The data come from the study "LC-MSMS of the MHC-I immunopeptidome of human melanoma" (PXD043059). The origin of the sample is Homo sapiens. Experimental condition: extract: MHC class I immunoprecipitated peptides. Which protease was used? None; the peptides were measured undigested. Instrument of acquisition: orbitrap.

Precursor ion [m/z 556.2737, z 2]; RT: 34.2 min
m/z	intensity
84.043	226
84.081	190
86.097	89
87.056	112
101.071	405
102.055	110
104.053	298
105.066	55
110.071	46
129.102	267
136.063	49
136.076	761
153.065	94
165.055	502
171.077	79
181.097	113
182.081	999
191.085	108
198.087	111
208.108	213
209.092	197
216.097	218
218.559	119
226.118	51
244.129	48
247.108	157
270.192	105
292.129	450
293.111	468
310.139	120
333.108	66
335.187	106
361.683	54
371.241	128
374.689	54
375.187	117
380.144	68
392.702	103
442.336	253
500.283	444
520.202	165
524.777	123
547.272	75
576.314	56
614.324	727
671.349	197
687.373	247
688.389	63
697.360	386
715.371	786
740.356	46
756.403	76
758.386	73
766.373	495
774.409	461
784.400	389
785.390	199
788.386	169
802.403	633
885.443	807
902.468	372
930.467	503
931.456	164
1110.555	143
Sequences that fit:
  RITENTSQY (prob. 99%)
Modified residues: none
Molecular formula: C46H74N14O18
Calculated mass: 1110.5306 Da
Share of listed intensity explained: 61%
Bonds covered: 7 of 8
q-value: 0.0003
Protein's organism: Homo sapiens
Peak annotations: y1 at 182.081, y2 at 310.139, b2 at 270.192, b3 at 371.241, b4 at 500.283, b5 at 614.324, b6 at 715.371, b7 at 802.403, b8 at 930.467, y2-H2O at 292.129, y2-NH3 at 293.111, y3-NH3 at 380.144, b6-H2O at 697.360, b7-H2O at 784.400, b7-H2O²⁺ at 392.702, a6 at 687.373, a7 at 774.409, a8 at 902.468, p-H2O²⁺ at 547.272, internal NT-H2O at 198.087, internal NT at 216.097, imm E-H2O at 84.043, imm L/I at 86.097, imm N at 87.056, imm Q at 101.071, imm E at 102.055, imm Y at 136.076